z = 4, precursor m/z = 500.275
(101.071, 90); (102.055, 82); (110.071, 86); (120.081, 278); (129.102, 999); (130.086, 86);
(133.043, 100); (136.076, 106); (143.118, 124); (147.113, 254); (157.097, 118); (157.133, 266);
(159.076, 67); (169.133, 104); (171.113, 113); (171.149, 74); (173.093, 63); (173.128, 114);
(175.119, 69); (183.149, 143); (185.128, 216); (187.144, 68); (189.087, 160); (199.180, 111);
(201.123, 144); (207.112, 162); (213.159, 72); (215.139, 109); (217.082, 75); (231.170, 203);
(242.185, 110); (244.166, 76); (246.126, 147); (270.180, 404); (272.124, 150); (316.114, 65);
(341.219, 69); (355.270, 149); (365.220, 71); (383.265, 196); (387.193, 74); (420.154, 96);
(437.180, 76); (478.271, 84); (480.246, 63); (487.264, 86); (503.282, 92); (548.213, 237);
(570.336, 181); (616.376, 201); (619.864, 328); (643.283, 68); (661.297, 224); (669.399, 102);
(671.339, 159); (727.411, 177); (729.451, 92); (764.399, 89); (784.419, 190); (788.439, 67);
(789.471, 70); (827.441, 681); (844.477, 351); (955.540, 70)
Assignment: C[+57.0215]STAQLVVALKPLHDFAK 99%
Modified residues: carbamidomethylation on C1
Explained intensity: 49%
Observed mass: 1997.071 Da
Termini: one end was not made by the enzyme
Stretches of unproven order: C1-A4, A9-L10, P12-H14, F16-A17
Matched peaks: 147.113 [y1]; 365.220 [y3]; 480.246 [y4]; 827.441 [y7]; 955.540 [y8]; 478.271 [y8++]; 570.336 [y10++]; 619.864 [y11++]; 669.399 [y12++]; 420.154 [b4]; 548.213 [b5]; 661.297 [b6]; 129.102 [y1-H2O]; 130.086 [y1-NH3]; 201.123 [y2-NH3]; 643.283 [b6-H2O]; 133.043 [a1]; 270.180 [int. VVA]; 341.219 [int. QLV]; 383.265 [int. LVVA]; 101.071 [immonium Q]; 110.071 [immonium H]; 120.081 [immonium F]

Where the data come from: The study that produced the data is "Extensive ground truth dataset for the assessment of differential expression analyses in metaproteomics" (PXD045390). The proteins had been digested by trypsin. Which instrument and fragmentation? Orbitrap Exploris 480 and HCD.